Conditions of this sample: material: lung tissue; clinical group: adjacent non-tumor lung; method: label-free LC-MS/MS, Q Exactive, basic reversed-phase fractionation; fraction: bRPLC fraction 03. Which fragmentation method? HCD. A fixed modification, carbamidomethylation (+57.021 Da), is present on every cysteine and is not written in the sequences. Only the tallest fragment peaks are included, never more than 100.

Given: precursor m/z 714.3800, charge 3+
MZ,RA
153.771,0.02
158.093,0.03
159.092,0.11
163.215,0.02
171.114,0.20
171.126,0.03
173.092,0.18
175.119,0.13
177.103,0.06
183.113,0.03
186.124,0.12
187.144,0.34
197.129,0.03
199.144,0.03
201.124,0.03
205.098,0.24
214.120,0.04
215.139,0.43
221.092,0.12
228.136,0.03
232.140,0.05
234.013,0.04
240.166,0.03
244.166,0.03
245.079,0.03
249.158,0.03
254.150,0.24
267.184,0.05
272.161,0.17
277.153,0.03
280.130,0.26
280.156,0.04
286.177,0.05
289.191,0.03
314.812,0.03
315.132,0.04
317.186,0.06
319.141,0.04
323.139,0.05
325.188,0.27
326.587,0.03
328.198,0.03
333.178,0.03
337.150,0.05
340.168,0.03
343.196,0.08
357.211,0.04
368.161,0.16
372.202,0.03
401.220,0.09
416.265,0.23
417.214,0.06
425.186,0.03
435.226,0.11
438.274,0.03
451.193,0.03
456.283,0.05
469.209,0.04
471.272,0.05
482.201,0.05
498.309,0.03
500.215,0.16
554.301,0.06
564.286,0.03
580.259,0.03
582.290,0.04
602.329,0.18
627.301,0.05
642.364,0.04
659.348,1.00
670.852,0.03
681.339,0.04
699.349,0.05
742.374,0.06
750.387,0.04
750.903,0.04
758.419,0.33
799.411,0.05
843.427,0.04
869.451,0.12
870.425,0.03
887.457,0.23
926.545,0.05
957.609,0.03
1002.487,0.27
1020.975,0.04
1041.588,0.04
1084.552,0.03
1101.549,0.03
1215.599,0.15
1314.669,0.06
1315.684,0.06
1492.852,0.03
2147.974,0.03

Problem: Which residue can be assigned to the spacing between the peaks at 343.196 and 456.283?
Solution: Gap of 113.087 observed, consistent with residue mass 113.084 for leucine or isoleucine (L/I).

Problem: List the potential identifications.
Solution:
1. AVTALWGKVNVDEVGGEALGR: confident

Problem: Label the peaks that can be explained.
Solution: 158.093 -> y_1-NH3 | 159.092 -> Imm-W | 171.114 -> b_2 | 173.092 -> internal TA | 175.119 -> y_1 | 183.113 -> internal VT-H2O | 186.124 -> internal GK | 201.124 -> internal VT | 214.120 -> internal VN | 232.140 -> y_2 | 244.166 -> a_3 | 245.079 -> internal DE | 254.150 -> b_3-H2O | 272.161 -> b_3 | 286.177 -> internal TAL | 315.132 -> internal GGEA | 325.188 -> b_4-H2O | 328.198 -> y_3-NH3 | 343.196 -> b_4 | 372.202 -> internal WGK | 416.265 -> y_4 | 435.226 -> y_9-H2O²⁺ | 438.274 -> b_5-H2O | 456.283 -> b_5 | 471.272 -> internal WGKV | 602.329 -> y_6 | 642.364 -> b_6 | 659.348 -> y_7 | 750.387 -> y_15²⁺ | 758.419 -> y_8 | 843.427 -> y_16²⁺ | 869.451 -> y_9-H2O | 870.425 -> y_9-NH3 | 887.457 -> y_9 | 926.545 -> b_9 | 1002.487 -> y_10 | 1101.549 -> y_11 | 1215.599 -> y_12 | 1314.669 -> y_13

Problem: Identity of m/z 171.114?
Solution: m/z 171.114: b_2, the first 2 residues (AV), charge 1+.

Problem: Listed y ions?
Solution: y1, y2, y4, y6, y7, y8, y9, y10, y11, y12, y13, y15 and y16.

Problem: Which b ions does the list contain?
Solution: b2, b3, b4, b5, b6 and b9.

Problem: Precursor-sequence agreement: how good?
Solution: Referenced to the computed m/z of 714.3832, the error is -4.4 ppm.